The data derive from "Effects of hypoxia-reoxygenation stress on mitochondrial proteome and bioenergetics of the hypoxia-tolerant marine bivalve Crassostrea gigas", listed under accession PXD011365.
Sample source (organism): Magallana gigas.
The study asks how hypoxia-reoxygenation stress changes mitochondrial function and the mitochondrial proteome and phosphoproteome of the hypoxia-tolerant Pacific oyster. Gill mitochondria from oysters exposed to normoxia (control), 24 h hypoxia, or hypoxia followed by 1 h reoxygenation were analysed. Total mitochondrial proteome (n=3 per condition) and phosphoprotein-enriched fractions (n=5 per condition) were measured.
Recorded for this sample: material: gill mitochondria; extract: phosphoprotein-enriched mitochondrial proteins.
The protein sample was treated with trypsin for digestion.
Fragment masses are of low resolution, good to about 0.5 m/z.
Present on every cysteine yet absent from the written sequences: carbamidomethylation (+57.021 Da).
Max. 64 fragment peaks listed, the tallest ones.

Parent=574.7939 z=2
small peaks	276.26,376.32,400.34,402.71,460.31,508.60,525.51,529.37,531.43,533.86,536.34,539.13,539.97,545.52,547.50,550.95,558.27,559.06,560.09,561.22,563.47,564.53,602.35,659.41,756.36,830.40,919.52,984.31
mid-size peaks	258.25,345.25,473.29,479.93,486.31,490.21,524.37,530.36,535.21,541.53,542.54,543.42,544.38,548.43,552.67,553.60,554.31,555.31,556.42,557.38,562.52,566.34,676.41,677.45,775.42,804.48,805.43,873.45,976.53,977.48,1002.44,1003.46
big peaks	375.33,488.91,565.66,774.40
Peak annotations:
276.26: y2
345.25: b4
375.33: y3
376.32: y3 M+1
402.71: y7²⁺
460.31: y8²⁺
473.29: b5
488.91: y9²⁺
490.21: y4
524.37: y10²⁺
554.31: b6-H2O
565.66: precursor-H2O²⁺
659.41: b7
676.41: y6
677.45: y6 M+1
756.36: b8-H2O
774.40: b8
775.42: b8 M+1
804.48: y7
805.43: y7 M+1
873.45: b9
919.52: y8
976.53: y9
977.48: y9 M+1
1002.44: b10
1003.46: b10 M+1
First choice: TAGDKVSDVEK (very high, 99%)
Modifications: none | Elemental formula: C47H81N13O20 | Theoretical neutral mass: 1147.5721 Da | Precursor error: +1.0 ppm | Explained intensity: 58% | Observed mass: 1147.573 Da | Stretches of unproven order: V6-S7